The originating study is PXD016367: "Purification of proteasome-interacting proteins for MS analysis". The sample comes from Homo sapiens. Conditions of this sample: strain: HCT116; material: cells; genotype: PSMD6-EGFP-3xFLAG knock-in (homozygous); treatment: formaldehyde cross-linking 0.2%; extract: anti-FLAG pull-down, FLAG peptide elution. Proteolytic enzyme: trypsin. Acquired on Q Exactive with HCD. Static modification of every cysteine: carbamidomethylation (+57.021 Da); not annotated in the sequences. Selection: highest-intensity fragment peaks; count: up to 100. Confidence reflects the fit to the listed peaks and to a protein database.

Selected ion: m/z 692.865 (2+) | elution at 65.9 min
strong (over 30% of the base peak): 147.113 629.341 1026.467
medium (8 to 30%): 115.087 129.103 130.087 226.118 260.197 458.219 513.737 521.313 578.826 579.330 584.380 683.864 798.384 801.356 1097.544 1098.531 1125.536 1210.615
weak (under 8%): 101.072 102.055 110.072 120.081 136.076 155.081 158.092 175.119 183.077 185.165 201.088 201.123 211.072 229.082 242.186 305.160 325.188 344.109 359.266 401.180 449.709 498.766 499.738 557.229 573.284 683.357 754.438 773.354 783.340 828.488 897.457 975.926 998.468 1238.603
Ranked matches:
1. (ac)-ADDGRPFPQVIK - more likely than not
Peaks accounted for:
ion	m/z
imm Q	101.072
imm F	120.081
y1-H2O	129.103
y1-NH3	130.087
y1	147.113
a2	201.088
b2-H2O	211.072
int(PQ)	226.118
b2	229.082
y2-H2O	242.186
y2	260.197
int(PQV)	325.188
b3	344.109
y3	359.266
b7 2+	401.180
b8 2+	449.709
b9 2+	513.737
y9 2+	521.313
b5	557.229
y10 2+	578.826
y10 2+ iso1	579.330
y5	584.380
precursor-H2O 2+	683.864
a7	773.354
b7-H2O	783.340
b7	801.356
y7	828.488
a9	998.468
b9	1026.467
a10	1097.544
b10	1125.536
a11	1210.615
b11	1238.603